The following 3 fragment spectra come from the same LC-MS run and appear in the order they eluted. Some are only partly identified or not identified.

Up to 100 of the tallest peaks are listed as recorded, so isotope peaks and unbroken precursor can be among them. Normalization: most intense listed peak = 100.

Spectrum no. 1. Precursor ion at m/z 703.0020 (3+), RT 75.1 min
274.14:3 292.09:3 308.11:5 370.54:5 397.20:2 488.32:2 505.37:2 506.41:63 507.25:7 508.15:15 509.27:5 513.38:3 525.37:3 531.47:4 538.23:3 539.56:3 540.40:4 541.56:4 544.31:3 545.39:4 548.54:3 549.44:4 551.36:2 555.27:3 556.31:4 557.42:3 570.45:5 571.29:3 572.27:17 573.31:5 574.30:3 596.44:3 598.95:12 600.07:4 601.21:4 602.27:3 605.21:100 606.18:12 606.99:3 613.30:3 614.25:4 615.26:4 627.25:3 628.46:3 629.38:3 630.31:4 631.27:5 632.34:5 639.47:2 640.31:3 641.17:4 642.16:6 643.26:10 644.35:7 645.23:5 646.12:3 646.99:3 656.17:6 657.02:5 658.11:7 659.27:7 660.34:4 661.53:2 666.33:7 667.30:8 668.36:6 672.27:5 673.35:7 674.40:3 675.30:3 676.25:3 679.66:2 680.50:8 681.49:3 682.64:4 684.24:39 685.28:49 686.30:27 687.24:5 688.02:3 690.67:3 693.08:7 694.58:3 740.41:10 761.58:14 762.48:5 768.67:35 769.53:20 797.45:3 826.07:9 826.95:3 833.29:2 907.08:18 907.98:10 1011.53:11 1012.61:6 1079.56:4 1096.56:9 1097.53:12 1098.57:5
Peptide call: SVQQEPQNGGAPC[Propionamide]PPLEER
Confidence: 0.70
Peak assignments:
y8++	506.41
b5-NH3+	555.27
b5+	572.27
b5+ iso1	573.31
y11++	598.95
y5+	643.26
b13++	684.24
y6+	740.41
y14++	768.67
b7+	797.45
y8+	1011.53
y8+ iso1	1012.61
b11+	1096.56

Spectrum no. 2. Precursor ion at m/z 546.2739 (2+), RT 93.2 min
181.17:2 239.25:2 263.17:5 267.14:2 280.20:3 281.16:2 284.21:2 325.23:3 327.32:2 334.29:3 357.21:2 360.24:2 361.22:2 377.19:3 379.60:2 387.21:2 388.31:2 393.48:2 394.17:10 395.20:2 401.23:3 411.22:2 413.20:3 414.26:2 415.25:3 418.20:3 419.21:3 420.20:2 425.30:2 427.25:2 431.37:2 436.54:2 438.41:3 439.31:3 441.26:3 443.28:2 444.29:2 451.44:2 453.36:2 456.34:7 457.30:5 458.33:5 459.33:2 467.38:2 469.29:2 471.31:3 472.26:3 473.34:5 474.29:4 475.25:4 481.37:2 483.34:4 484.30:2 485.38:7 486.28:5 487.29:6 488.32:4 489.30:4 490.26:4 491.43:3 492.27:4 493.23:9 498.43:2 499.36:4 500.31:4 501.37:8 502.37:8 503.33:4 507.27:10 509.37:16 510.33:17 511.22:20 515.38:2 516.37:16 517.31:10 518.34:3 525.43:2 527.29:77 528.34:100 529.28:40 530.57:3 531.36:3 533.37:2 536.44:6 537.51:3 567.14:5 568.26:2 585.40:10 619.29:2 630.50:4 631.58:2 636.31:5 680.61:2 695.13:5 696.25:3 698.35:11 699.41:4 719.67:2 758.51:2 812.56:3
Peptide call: QTLLELNNM[Oxidation]
Confidence: 0.55
Peak assignments:
y2+	280.20
b3-H2O+	325.23
y3-NH3+	377.19
y3+	394.17
y3+ iso1	395.20
b4+	456.34
y4-NH3+	490.26
y4+	507.27
b5+	585.40
y5-NH3+	619.29
y5+	636.31
b6+	698.35
b6+ iso1	699.41
b7+	812.56

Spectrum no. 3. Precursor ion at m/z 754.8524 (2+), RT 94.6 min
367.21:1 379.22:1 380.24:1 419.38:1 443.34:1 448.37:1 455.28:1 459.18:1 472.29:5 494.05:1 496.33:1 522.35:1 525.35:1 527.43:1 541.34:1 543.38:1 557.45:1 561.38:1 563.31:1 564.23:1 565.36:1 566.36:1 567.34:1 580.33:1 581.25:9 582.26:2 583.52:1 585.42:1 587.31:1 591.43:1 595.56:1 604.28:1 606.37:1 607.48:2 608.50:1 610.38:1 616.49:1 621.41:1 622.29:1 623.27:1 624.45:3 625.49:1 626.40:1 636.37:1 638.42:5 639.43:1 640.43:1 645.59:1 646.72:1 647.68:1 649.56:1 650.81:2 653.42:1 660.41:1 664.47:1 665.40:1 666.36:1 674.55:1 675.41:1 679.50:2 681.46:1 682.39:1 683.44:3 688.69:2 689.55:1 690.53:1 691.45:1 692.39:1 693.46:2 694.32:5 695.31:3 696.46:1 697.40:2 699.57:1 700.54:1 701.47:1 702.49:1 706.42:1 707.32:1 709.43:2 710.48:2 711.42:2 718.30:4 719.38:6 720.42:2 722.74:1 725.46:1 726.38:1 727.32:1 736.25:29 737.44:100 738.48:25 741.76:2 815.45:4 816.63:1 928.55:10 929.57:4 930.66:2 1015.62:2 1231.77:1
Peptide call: TDLEKDIISDTSGD
Confidence: 0.80
Peak assignments:
y6+	581.25
y6+ iso1	582.26
y7+	694.32
b7+	815.45
b7+ iso1	816.63
b8+	928.55
b8+ iso1	929.57
b9+	1015.62

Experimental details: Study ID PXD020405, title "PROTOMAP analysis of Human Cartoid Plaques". Organism of origin: Homo sapiens. The study compares the proteome of ruptured (ulcerated) regions of human carotid atherosclerotic plaques with stable plaque tissue from the same specimens, using the PROTOMAP approach. Conditions of this sample: material: carotid atherosclerotic plaque tissue; clinical group: carotid atherosclerosis; method: SDS-PAGE in-gel tryptic digest, label-free LC-MS/MS; fraction: gel band 15. For digestion, trypsin was used. Peptide fragmentation: CID. Fragment m/z values are accurate only to about 0.5.